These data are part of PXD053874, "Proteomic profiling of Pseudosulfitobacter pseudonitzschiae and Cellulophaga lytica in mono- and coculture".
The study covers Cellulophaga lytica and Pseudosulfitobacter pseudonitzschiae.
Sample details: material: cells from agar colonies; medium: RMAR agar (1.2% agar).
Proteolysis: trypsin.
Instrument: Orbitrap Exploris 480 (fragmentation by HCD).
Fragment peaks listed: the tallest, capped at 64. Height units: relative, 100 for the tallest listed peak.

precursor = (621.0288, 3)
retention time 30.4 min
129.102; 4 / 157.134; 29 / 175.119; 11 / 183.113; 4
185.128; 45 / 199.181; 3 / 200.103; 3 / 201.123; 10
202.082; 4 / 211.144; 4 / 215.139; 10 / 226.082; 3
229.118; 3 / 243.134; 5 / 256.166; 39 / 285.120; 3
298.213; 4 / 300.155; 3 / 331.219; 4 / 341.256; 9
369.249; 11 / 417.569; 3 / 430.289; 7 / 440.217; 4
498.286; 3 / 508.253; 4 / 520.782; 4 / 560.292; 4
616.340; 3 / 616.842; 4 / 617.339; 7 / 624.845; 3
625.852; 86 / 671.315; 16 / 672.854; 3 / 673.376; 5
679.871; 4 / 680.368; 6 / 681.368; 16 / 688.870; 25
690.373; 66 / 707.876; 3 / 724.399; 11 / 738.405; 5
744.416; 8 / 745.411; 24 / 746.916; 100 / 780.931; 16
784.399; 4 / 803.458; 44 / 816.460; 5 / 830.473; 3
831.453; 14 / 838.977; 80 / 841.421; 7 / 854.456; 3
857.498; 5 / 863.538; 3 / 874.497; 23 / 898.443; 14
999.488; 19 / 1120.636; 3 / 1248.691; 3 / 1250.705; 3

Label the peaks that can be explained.
m/z 175.119: y1 +R
m/z 331.219: y2 +R
m/z 430.289: y3 +V
m/z 854.456: y7
m/z 520.782: y9++ +SV
m/z 1250.705: y11 +PL
m/z 625.852: y11++
m/z 690.373: y12++ +E
m/z 746.916: y13++ +I
m/z 803.458: y14++ +L
m/z 838.977: y15++ +A
m/z 874.497: y16++ +A
m/z 185.128: b2 +LA
m/z 256.166: b3 +A
m/z 369.249: b4 +L
m/z 616.842: y11-H2O++
m/z 617.339: y11-NH3++
m/z 681.368: y12-H2O++
m/z 738.405: y13-NH3++
m/z 157.134: a2
m/z 341.256: a4
m/z 183.113: LS-H2O internal
m/z 201.123: LS internal
m/z 211.144: PL internal
m/z 215.139: IE-CO internal
m/z 243.134: IE internal
m/z 298.213: ALI internal

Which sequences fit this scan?
LAALIEPLSVATHDVRR
Reliability: 99%
Next best: none close

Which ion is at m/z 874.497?
The peak at m/z 874.497 is assigned to y16++, which represents the last 16 residues (AALIEPLSVATHDVRR), charge 2+.

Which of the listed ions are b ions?
b2, b3 and b4.

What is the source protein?
L-threonine 3-dehydrogenase (Celly_0408, F0RIB7, Cellulophaga lytica), residues 139 to 155.

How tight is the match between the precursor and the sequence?
By calculation the m/z is 621.0267, which means an error of +3.5 ppm.